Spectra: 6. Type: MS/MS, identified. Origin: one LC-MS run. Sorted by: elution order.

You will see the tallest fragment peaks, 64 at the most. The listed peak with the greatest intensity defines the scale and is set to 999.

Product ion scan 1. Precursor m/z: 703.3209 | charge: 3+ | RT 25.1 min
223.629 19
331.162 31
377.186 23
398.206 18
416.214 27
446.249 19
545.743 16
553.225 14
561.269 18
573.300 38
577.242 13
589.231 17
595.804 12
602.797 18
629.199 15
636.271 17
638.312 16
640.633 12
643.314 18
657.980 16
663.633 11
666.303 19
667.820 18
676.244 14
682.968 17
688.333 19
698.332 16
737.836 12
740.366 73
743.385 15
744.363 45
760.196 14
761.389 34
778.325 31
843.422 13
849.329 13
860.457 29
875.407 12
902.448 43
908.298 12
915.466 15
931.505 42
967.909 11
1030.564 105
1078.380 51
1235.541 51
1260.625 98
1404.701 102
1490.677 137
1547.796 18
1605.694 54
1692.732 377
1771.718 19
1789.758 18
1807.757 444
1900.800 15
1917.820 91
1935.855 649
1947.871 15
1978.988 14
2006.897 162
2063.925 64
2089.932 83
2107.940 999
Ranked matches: {"TAKDSDDDDDVAVTVDRDR": 0.99}
Calculated monoisotopic mass: 2106.9301 Da | Explained intensity: 80% | Protein match: Syntaxin-1A (STX1A, Q16623) | Position in protein: 10-28 | Residues whose order the peaks leave open: T14-V15, R17-R19
Identified fragments:
- 223.629: y3^2+
- 331.162: internal-KDS
- 398.206: b4-H2O
- 416.214: b4
- 446.249: y3
- 561.269: y4
- 573.300: y10^2+
- 589.231: b11^2+
- 643.314: y5-NH3
- 688.333: y12^2+
- 743.385: y6-H2O
- 744.363: y6-NH3
- 761.389: y6
- 843.422: y7-NH3
- 860.457: y7
- 931.505: y8
- 1030.564: y9
- 1078.380: b10
- 1260.625: y11
- 1490.677: y13
- 1605.694: y14
- 1692.732: y15
- 1789.758: y16-H2O
- 1807.757: y16
- 1917.820: y17-H2O
- 1935.855: y17
- 2006.897: y18
- 2107.940: precursor

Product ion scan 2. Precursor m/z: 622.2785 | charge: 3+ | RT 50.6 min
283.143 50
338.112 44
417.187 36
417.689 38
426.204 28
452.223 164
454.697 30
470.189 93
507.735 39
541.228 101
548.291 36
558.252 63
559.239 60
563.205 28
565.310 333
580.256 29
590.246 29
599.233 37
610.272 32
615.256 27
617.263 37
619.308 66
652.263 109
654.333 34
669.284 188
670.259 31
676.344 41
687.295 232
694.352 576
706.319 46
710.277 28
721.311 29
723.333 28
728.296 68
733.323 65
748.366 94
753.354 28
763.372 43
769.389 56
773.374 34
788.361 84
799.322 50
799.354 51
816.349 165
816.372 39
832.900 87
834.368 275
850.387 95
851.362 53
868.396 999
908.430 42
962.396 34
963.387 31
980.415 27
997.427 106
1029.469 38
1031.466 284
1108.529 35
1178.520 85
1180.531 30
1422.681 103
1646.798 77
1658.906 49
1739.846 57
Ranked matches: {"EDKDAQFYC[Propionamide]ELNYR": 0.99}
Calculated monoisotopic mass: 1863.8098 Da | Explained intensity: 66% | Protein match: Cell surface glycoprotein MUC18 (MCAM, P43121) | Position in protein: 215-228 | Residues whose order the peaks leave open: E1-A5, N12-R14
Identified fragments:
- 417.689: b7^2+
- 452.223: y3
- 470.189: b4-H2O
- 541.228: b5-H2O
- 548.291: y4-NH3
- 559.239: b5
- 565.310: y4
- 669.284: b6-H2O
- 670.259: b6-NH3
- 676.344: y5-H2O
- 687.295: b6
- 694.352: y5
- 816.349: b7-H2O
- 834.368: b7
- 850.387: y6-H2O
- 851.362: y6-NH3
- 868.396: y6
- 980.415: b8-NH3
- 997.427: b8
- 1031.466: y7
- 1178.520: y8

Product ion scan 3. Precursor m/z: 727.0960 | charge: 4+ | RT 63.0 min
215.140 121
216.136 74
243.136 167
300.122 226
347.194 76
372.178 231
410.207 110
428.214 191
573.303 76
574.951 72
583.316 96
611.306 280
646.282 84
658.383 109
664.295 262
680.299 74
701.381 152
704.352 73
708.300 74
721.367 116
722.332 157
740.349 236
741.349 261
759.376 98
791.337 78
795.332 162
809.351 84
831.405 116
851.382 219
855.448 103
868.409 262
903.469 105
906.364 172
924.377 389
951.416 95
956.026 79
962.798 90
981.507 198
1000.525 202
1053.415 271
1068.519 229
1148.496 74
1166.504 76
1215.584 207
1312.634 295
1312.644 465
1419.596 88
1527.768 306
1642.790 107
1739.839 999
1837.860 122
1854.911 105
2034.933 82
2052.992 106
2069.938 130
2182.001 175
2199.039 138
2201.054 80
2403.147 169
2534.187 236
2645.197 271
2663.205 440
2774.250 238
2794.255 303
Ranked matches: {"LEEMGFKDTDPDSKPFSLQETYEAK": 0.99}
Calculated monoisotopic mass: 2904.3375 Da | Explained intensity: 60% | Residues whose order the peaks leave open: L1-E2, G5-F6, K7-T9, S13-K14, T21-Y22, E23-K25
Identified fragments:
- 215.140: a2
- 216.136: internal-SK
- 243.136: b2
- 300.122: internal-PDS
- 347.194: y3
- 372.178: b3
- 428.214: internal-PDSK
- 573.303: internal-PFSLQ
- 611.306: y5
- 722.332: y6-H2O
- 740.349: y6
- 851.382: y7-NH3
- 868.409: y7
- 981.507: y8
- 1068.519: y9
- 1148.496: b10-H2O
- 1166.504: b10
- 1215.584: y10
- 1312.644: y11
- 1527.768: y13
- 1642.790: y14
- 1739.839: y15
- 1837.860: b16
- 1854.911: y16
- 2182.001: y19-NH3
- 2199.039: y19
- 2403.147: y21
- 2534.187: y22
- 2645.197: y23-H2O
- 2663.205: y23
- 2774.250: y24-H2O

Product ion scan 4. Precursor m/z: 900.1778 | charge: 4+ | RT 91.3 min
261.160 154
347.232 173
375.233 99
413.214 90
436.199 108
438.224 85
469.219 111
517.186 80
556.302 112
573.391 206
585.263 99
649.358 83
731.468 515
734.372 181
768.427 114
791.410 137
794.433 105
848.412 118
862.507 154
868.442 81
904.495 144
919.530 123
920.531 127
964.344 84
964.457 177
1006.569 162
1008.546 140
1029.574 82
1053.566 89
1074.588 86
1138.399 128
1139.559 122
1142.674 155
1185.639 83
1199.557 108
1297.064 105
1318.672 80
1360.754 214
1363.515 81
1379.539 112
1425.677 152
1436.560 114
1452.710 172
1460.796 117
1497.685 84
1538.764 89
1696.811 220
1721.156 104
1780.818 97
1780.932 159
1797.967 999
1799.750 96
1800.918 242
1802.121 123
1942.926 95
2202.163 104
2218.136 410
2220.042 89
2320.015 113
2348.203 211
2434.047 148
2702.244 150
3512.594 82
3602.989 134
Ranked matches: {"KEC[Propionamide]ENC[Propionamide]DC[Propionamide]LQGFQLTHSLGGGTGSGMGTLLISK": 0.90}
Calculated monoisotopic mass: 3596.6732 Da | Explained intensity: 24% | Protein match: Tubulin beta-3 chain (TUBB3, Q13509) | Position in protein: 122-154 | Residues whose order the peaks leave open: K1-D7, L9-Q10, F12-G19, T22-G23, G27-T28, I31-K33
Identified fragments:
- 347.232: y3
- 573.391: y5
- 731.468: y7
- 862.507: y8
- 919.530: y9
- 920.531: y9 iso1
- 964.344: b7
- 1006.569: y10
- 1138.399: b8
- 1318.672: y15-NH3
- 1379.539: b10
- 1436.560: b11
- 2320.015: b19
- 2434.047: b21

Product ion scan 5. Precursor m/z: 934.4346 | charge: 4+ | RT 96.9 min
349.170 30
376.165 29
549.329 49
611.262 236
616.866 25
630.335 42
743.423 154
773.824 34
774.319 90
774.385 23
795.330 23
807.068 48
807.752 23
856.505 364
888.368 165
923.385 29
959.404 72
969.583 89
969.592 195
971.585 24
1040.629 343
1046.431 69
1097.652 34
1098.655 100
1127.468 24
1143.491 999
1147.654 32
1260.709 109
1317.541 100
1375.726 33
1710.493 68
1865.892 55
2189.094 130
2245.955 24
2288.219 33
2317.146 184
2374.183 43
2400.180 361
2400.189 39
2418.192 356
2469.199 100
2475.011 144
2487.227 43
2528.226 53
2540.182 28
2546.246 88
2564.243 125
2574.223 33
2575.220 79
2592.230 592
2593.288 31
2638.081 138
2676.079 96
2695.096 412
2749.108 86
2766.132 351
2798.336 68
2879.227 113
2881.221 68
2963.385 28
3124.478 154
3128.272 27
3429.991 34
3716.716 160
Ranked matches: {"RPYGVGLLIAGYDDM[Oxidation]GPHIFQTC[Propionamide]PSANYFDC[Propionamide]R": 0.99}
Calculated monoisotopic mass: 3733.7116 Da | Explained intensity: 81% | Protein match: Proteasome subunit alpha type-1 (PSMA1, P25786) | Position in protein: 126-157 | Residues whose order the peaks leave open: R1-G6, D14-F20, F29-D30, C31-R32
Identified fragments:
- 349.170: y2
- 549.329: b11^2+
- 611.262: y4
- 630.335: b6
- 743.423: b7
- 773.824: y12^2+
- 774.319: y5
- 856.505: b8
- 888.368: y6
- 959.404: y7
- 969.592: b9
- 1040.629: b10
- 1046.431: y8
- 1097.652: b11
- 1143.491: y9
- 1260.709: b12
- 1317.541: y10
- 1375.726: b13
- 2189.094: b20
- 2317.146: b21
- 2400.180: b22-H2O
- 2418.192: b22
- 2475.011: y20
- 2528.226: b23-CH4SO
- 2564.243: a23
- 2574.223: b23-H2O
- 2575.220: b23-NH3
- 2592.230: b23
- 2638.081: y21
- 2695.096: y22
- 2749.108: y23-NH3
- 2766.132: y23
- 2879.227: y24
- 3124.478: b28

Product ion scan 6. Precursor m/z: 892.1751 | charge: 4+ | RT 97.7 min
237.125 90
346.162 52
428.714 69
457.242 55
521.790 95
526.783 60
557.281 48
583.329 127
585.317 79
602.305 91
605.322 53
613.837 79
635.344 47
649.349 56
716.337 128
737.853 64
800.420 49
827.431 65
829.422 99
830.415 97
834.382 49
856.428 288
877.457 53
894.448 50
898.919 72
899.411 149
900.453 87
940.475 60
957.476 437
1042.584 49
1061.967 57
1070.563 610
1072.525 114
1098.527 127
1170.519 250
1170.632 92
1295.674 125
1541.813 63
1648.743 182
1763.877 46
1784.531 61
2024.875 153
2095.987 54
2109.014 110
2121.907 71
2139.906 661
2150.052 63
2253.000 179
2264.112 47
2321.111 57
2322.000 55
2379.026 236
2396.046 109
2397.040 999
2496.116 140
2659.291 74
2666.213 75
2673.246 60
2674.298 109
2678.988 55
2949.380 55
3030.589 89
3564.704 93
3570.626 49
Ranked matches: {"TYSHLNIAGLVGSIDNDFC[Propionamide]GTDMTIGTDSALHR": 0.99}
Calculated monoisotopic mass: 3564.6613 Da | Explained intensity: 68% | Protein match: ATP-dependent 6-phosphofructokinase, liver type (PFKL, P17858) | Position in protein: 152-184 | Residues whose order the peaks leave open: T1-L5, N16-F18, G20-M23, T24-I25, G26-D28, S29-R33
Identified fragments:
- 237.125: a2
- 428.714: y8^2+
- 526.783: b10-H2O^2+
- 583.329: y5
- 585.317: b11^2+
- 602.305: b5
- 605.322: b12-NH3^2+
- 613.837: b12^2+
- 716.337: b6
- 737.853: y14^2+
- 829.422: b7
- 856.428: y8
- 900.453: b8
- 957.476: b9
- 1070.563: b10
- 1170.519: y21^2+
- 1295.674: b13-H2O
- 1541.813: b15
- 1648.743: y15
- 2024.875: y18
- 2121.907: y19-H2O
- 2139.906: y19
- 2253.000: y20
- 2322.000: y21-H2O
- 2379.026: y22-H2O
- 2397.040: y22
- 2496.116: b23
- 2666.213: y25

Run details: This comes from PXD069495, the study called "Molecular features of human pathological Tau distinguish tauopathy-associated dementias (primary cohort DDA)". Taxonomy: Homo sapiens. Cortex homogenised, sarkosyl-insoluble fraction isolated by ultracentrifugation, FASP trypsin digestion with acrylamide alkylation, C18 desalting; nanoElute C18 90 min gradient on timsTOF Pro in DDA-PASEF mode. Enzyme used for proteolysis: trypsin. Mass spectrometer used: timsTOF Pro.